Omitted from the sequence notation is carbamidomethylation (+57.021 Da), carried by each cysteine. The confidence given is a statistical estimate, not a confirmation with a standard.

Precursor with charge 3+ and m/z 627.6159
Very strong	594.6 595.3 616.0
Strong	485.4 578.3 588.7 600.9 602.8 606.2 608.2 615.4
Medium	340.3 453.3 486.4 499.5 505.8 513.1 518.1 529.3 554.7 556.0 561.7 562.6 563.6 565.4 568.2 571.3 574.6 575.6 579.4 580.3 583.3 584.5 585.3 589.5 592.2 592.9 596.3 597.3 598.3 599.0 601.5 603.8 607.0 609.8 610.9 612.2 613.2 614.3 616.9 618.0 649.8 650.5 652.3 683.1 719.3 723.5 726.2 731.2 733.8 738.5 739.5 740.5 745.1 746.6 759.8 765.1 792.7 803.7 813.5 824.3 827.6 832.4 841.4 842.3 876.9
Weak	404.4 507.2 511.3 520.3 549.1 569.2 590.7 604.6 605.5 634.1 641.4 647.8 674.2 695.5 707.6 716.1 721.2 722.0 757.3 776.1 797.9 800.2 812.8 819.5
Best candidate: AGAGM(ox)ITQHSSTAS(ph)PVNR - 0.99
Mass error: +0.6 ppm
Share of listed intensity explained: 23%
Backbone bonds with an ion: 8 of 17
Protein match: SAFB-like transcription modulator (Sltm, Q8CH25)
Location: 986-1003
Taxon: Mus musculus
Precursor neutral mass: 1879.826 Da
Identified fragments:
* 485.4 = y4
* 486.4 = y4 13C
* 529.3 = b11 2+
* 568.2 = y10 2+
* 595.3 = precursor-H3PO4 3+
* 615.4 = b13 2+
* 649.8 = b14-H3PO4 2+
* 652.3 = y5
* 683.1 = y12 2+
* 723.5 = y6
* 739.5 = y13 2+
* 824.3 = y7
* 876.9 = y16 2+

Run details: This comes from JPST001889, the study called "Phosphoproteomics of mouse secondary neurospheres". The sample is from Mus musculus. Conditions of this sample: material: secondary neurospheres (neural stem cells). Proteins were proteolysed with trypsin. Tandem mass spectra were obtained on LTQ Orbitrap. Fragments were measured at unit resolution, so match them within 0.5 m/z.